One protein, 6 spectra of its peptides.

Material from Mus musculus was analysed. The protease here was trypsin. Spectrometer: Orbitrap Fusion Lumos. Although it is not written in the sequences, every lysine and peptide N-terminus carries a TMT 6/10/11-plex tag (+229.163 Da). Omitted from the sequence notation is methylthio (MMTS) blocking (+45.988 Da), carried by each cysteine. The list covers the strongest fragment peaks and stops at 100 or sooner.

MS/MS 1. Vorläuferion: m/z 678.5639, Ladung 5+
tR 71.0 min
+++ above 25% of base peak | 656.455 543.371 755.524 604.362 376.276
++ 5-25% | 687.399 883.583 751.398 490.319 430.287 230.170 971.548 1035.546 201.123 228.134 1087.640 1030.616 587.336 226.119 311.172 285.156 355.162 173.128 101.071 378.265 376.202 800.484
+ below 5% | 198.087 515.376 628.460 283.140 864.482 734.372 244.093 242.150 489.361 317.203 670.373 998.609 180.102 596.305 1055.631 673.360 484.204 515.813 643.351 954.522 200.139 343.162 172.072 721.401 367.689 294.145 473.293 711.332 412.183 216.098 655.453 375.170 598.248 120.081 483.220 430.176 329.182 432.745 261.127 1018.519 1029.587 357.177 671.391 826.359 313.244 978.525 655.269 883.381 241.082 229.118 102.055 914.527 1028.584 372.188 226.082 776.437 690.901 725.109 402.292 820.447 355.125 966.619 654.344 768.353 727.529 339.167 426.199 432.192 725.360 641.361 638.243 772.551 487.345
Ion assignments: 376.276 (y1 +K) | 490.319 (y2 +N) | 604.362 (y3 +N) | 751.398 (y4 +M[+15.9949]) | 376.202 (y4 2+) | 864.482 (y5 +I) | 432.745 (y5 2+) | 978.525 (y6 +N) | 1035.546 (y7 +G) | 317.203 (b1 +S) | 430.287 (b2 +L) | 543.371 (b3 +L) | 656.455 (b4 +I) | 755.524 (b5 +V) | 883.583 (b6 +Q) | 473.293 (y2-NH3) | 587.336 (y3-NH3) | 687.399 (y4-CH4SO) | 734.372 (y4-NH3) | 367.689 (y4-NH3 2+) | 800.484 (y5-CH4SO) | 914.527 (y6-CH4SO) | 971.548 (y7-CH4SO) | 1018.519 (y7-NH3) | 673.360 (y10-H2O 2+) | 402.292 (a2) | 515.376 (a3) | 628.460 (a4) | 727.529 (a5) | 172.072 (internal GN) | 173.128 (internal SI-CO) | 198.087 (internal QS-H2O) | 200.139 (internal VQ-CO) | 201.123 (internal SI) | 216.098 (internal QS) | 226.082 (internal EN-H2O) | 226.119 (internal PQ) | 228.134 (internal VQ) | 242.150 (internal IQ) | 244.093 (internal EN) | 261.127 (internal IM[+15.9949]) | 283.140 (internal GPQ) | 285.156 (internal IGN) | 311.172 (internal IQS-H2O) | 329.182 (internal IQS) | 339.167 (internal ENL-H2O) | 355.162 (internal PQE) | 357.177 (internal ENL) | 372.188 (internal SIGN) | 375.170 (internal NIM[+15.9949]) | 412.183 (internal GPQE) | 432.192 (internal GNIM[+15.9949]) | 484.204 (internal PQEE) | 598.248 (internal PQEEN) | 711.332 (internal PQEENL) | 101.071 (imm Q) | 102.055 (imm E) | 230.170 (whole tag)
First choice: SLLIVQMGPQEENLMIQSIGNIM[+15.9949]NNK, very high

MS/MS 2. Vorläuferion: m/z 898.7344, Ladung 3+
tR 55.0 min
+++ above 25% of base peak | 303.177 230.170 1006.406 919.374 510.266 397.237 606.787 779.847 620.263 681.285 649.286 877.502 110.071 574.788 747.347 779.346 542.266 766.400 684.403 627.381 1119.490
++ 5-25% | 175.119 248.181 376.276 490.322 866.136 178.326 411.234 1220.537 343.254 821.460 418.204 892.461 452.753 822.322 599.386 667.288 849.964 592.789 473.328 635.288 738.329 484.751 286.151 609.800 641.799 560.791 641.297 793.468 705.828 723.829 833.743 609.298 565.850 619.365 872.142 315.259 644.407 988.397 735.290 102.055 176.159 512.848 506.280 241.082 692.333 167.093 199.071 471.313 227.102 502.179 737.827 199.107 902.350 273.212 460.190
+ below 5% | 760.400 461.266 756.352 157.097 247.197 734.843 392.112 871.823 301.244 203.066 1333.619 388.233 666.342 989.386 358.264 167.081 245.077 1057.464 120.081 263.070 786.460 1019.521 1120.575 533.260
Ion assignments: 175.119 (y1 +R) | 303.177 (y2 +Q) | 418.204 (y3 +D) | 620.263 (y5 +SD) | 735.290 (y6 +D) | 822.322 (y7 +S) | 919.374 (y8 +P) | 460.190 (y8 2+) | 1006.406 (y9 +S) | 1119.490 (y10 +I) | 1220.537 (y11 +T) | 1333.619 (y12 +L) | 343.254 (b1 +L) | 490.322 (b2 +F) | 627.381 (b3 +H) | 684.403 (b4 +G) | 821.460 (b5 +H) | 411.234 (b5 2+) | 484.751 (b6 2+ +M[+15.9949]) | 542.266 (b7 2+ +D) | 606.787 (b8 2+ +E) | 681.285 (b9 2+ +C) | 737.827 (b10 2+ +L) | 286.151 (y2-NH3) | 902.350 (y8-NH3) | 988.397 (y9-H2O) | 989.386 (y9-NH3) | 1019.521 (b7-CH4SO) | 533.260 (b7-H2O 2+) | 779.346 (b11-H2O 2+) | 315.259 (a1) | 599.386 (a3) | 793.468 (a5) | 203.066 (internal SD) | 245.077 (internal DE) | 263.070 (internal M[+15.9949]D) | 392.112 (internal M[+15.9949]DE) | 502.179 (internal PSDSD) | 102.055 (imm E) | 110.071 (imm H) | 120.081 (imm F) | 230.170 (whole tag) | 779.847 (b11-H2O 2+ isotope)
First choice: LFHGHM[+15.9949]DECLTISPSDSDDQR, very high

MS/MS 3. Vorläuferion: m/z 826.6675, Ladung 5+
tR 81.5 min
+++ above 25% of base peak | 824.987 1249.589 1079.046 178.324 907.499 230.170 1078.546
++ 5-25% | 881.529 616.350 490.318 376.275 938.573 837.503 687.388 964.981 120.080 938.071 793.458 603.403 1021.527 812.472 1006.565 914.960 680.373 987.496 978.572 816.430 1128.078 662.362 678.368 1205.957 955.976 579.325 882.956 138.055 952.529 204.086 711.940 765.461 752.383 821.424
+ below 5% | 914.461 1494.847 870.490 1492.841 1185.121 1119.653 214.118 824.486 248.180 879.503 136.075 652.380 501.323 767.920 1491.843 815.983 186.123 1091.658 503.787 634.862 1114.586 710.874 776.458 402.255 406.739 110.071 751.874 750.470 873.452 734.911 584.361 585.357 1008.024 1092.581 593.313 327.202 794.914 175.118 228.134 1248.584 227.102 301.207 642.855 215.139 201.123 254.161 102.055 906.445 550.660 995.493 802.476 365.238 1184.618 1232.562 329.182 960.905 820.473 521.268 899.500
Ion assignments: 376.275 (y1 +K) | 490.318 (y2 +N) | 603.403 (y3 +I) | 750.470 (y4 +F) | 837.503 (y5 +S) | 952.529 (y6 +D) | 711.940 (y8 2+ +KL) | 776.458 (y9 2+ +E) | 824.987 (y10 2+ +P) | 881.529 (y11 2+ +I) | 938.071 (y12 2+ +I) | 960.905 (y21 3+) | 301.207 (b1 +A) | 402.255 (b2 +T) | 501.323 (b3 +V) | 616.350 (b4 +D) | 687.388 (b5 +A) | 816.430 (b6 +E) | 873.452 (b7 +G) | 987.496 (b8 +N) | 1249.589 (b10 +FD) | 751.874 (b12 2+ +PR) | 914.461 (b15 2+ +PVE) | 964.981 (b16 2+ +T) | 1021.527 (b17 2+ +L) | 1078.546 (b18 2+ +N) | 1128.078 (b19 2+ +V) | 1184.618 (b20 2+ +I) | 820.473 (y5-NH3) | 815.983 (y10-H2O 2+) | 1232.562 (b10-NH3) | 955.976 (b16-H2O 2+) | 186.123 (internal NV-CO) | 201.123 (internal TV) | 214.118 (internal NV) | 215.139 (internal TL) | 227.102 (internal PE) | 228.134 (internal LN) | 254.161 (internal PR) | 327.202 (internal LNV) | 329.182 (internal TLN) | 579.325 (internal PRPVE) | 584.361 (internal PEK) | 680.373 (internal PRPVET) | 812.472 (internal PEKLD) | 899.500 (internal PEKLDS) | 102.055 (imm E) | 120.080 (imm F) | 230.170 (whole tag) | 914.960 (b15 2+ isotope) | 938.573 (y12 2+ isotope) | 1079.046 (b18 2+ isotope) | 1185.121 (b20 2+ isotope)
First choice: ATVDAEGNFDPRPVETLNVIIPEKLDSFINK, high

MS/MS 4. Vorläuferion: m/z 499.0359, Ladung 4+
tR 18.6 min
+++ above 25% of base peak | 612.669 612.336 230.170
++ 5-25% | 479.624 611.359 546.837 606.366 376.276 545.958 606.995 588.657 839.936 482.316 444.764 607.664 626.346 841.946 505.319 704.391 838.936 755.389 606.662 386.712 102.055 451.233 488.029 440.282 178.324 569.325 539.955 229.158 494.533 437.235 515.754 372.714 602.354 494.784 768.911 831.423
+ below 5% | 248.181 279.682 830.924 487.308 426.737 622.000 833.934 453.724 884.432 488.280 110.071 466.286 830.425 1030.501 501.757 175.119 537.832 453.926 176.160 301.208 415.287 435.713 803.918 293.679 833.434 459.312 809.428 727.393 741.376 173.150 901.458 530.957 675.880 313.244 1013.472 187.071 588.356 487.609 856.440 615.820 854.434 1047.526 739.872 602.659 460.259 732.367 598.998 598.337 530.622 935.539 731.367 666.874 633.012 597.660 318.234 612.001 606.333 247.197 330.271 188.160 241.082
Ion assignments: 376.276 (y1 +K) | 505.319 (y2 +E) | 606.366 (y3 +T) | 482.316 (y4 2+ +K) | 546.837 (y5 2+ +E) | 611.359 (y6 2+ +E) | 675.880 (y7 2+ +E) | 704.391 (y8 2+ +G) | 768.911 (y9 2+ +E) | 301.208 (b1 +A) | 229.158 (b2 2+ +R) | 293.679 (b3 2+ +E) | 386.712 (b5 2+ +GE) | 901.458 (b6 +E) | 451.233 (b6 2+) | 1030.501 (b7 +E) | 515.754 (b7 2+) | 809.428 (b10 2+ +KTE) | 539.955 (b10 3+) | 487.308 (y2-H2O) | 588.356 (y3-H2O) | 537.832 (y5-H2O 2+) | 602.354 (y6-H2O 2+) | 666.874 (y7-H2O 2+) | 440.282 (b2-NH3) | 569.325 (b3-NH3) | 626.346 (b4-NH3) | 755.389 (b5-NH3) | 884.432 (b6-NH3) | 1013.472 (b7-NH3) | 494.533 (prec-H2O 4+) | 494.784 (prec-NH3 4+) | 102.055 (imm E) | 230.170 (whole tag)
First choice: AREGEEEKTEK, very high

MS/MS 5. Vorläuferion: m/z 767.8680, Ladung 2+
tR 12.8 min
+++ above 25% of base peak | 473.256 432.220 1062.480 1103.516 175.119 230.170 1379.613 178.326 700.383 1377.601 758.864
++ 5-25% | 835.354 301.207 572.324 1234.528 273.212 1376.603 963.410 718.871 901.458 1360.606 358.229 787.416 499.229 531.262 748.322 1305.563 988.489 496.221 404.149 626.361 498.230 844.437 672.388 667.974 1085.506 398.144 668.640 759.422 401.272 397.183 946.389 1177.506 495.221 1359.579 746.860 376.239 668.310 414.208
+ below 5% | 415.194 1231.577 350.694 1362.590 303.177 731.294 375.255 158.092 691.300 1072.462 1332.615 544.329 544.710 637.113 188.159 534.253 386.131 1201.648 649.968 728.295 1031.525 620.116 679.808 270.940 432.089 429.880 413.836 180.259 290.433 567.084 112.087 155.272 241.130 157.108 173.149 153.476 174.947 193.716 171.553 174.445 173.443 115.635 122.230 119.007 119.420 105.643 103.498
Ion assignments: 175.119 (y1 +R) | 432.220 (y3 +QE) | 691.300 (y6 +GSD) | 748.322 (y7 +G) | 835.354 (y8 +S) | 963.410 (y9 +Q) | 1062.480 (y10 +V) | 1177.506 (y11 +D) | 1234.528 (y12 +G) | 301.207 (b1 +A) | 358.229 (b2 +G) | 473.256 (b3 +D) | 572.324 (b4 +V) | 700.383 (b5 +Q) | 787.416 (b6 +S) | 844.437 (b7 +G) | 901.458 (b8 +G) | 988.489 (b9 +S) | 1103.516 (b10 +D) | 1231.577 (b11 +Q) | 1360.606 (b12 +E) | 157.108 (y1-H2O) | 158.092 (y1-NH3) | 414.208 (y3-H2O) | 415.194 (y3-NH3) | 731.294 (y7-NH3) | 946.389 (y9-NH3) | 1085.506 (b10-H2O) | 273.212 (a1) | 544.329 (a4) | 672.388 (a5) | 759.422 (a6) | 1332.615 (a12) | 758.864 (prec-H2O 2+) | 112.087 (imm R-NH3) | 230.170 (whole tag)
First choice: AGDVQSGGSDQER, very high

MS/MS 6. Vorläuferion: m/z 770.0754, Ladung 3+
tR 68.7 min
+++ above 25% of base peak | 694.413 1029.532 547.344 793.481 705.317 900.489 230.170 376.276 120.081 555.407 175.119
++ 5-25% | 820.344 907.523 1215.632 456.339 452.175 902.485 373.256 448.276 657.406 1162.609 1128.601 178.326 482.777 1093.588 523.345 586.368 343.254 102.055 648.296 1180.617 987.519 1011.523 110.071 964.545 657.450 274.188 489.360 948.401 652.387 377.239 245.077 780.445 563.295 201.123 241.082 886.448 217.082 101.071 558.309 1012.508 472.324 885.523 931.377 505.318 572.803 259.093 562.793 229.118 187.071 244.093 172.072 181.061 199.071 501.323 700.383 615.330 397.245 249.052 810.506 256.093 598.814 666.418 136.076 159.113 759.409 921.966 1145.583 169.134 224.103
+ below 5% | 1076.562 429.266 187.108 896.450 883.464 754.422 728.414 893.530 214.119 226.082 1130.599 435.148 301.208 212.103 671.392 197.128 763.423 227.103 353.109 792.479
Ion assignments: 175.119 (y1 +R) | 274.188 (y2 +V) | 373.256 (y3 +V) | 472.324 (y4 +V) | 586.368 (y5 +N) | 657.406 (y6 +A) | 900.489 (y8 +EN) | 1029.532 (y9 +E) | 1128.601 (y10 +V) | 1215.632 (y11 +S) | 377.239 (b1 +F) | 448.276 (b2 +A) | 547.344 (b3 +V) | 694.413 (b4 +F) | 793.481 (b5 +V) | 907.523 (b6 +N) | 964.545 (b7 +G) | 1093.588 (b8 +E) | 1180.617 (b9 +S) | 754.422 (y7-NH3) | 883.464 (y8-NH3) | 1011.523 (y9-H2O) | 1012.508 (y9-NH3) | 921.966 (y17-H2O 2+) | 1076.562 (b8-NH3) | 1162.609 (b9-H2O) | 666.418 (a4) | 159.113 (internal SV-CO) | 172.072 (internal NG) | 187.071 (internal GE) | 187.108 (internal SV) | 199.071 (internal ES-H2O) | 201.123 (internal VE-CO) | 214.119 (internal VN) | 217.082 (internal ES) | 226.082 (internal EN-H2O) | 229.118 (internal VE) | 241.082 (internal EE-H2O) | 244.093 (internal EN) | 259.093 (internal EE) | 102.055 (imm E) | 120.081 (imm F) | 230.170 (whole tag)
First choice: FAVFVNGESVEENANVVVR, very high

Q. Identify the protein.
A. Ryanodine receptor 1 (Ryr1, E9PZQ0).